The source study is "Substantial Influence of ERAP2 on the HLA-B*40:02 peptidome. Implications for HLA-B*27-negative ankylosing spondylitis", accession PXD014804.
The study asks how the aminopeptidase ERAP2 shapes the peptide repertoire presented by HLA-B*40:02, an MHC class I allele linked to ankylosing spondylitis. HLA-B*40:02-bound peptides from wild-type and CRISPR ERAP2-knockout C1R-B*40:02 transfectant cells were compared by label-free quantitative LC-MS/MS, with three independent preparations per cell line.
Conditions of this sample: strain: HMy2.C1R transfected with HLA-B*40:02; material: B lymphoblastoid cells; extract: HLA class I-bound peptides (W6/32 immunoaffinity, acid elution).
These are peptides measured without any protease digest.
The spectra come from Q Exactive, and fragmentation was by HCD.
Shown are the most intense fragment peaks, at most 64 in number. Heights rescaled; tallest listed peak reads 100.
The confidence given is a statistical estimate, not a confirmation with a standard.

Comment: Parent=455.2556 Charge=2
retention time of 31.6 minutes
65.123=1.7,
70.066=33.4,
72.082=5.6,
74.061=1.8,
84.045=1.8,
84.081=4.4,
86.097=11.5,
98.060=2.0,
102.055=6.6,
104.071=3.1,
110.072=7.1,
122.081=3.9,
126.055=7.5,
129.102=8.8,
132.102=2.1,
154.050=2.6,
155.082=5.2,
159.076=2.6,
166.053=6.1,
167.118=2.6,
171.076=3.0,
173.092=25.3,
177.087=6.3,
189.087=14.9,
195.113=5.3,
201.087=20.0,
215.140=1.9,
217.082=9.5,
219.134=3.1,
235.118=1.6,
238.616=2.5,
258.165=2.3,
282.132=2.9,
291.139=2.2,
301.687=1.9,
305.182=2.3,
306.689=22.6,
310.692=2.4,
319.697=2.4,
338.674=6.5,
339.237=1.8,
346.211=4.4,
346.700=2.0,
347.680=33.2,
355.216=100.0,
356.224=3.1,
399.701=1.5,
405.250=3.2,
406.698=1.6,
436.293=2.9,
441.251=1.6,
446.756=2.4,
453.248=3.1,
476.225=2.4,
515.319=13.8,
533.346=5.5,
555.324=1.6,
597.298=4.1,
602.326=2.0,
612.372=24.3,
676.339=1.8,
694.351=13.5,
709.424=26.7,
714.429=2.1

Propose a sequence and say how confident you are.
{"AEPPPIKSA": 0.99}

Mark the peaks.
y2 +SA = 177.087; y3 +K = 305.182; y5 +PI = 515.319; y5^2+ = 258.165; y6 +P = 612.372; y6^2+ = 306.689; y7 +P = 709.424; y7^2+ = 355.216; b2 +AE = 201.087; y2-18 = 159.076; y7-18^2+ = 346.211; y7-17^2+ = 346.700; a2 = 173.092; internal PP-28 = 167.118; internal PP = 195.113; internal PIK = 339.237; internal PPPI = 405.250; internal PPIK = 436.293; internal PPPIK = 533.346; imm P = 70.066; imm E-18 = 84.045; imm K-17 = 84.081; imm L/I = 86.097; imm E = 102.055

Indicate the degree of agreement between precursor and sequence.
By calculation the m/z is 455.2556, which means an error of -0.1 ppm.

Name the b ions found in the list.
b2.

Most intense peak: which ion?
The ion y7^2+ accounts for m/z 355.216: the last 7 residues (PPPIKSA), charge 2+.

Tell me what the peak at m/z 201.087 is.
The peak at m/z 201.087 is b2: the first 2 residues (AE), charge 1+.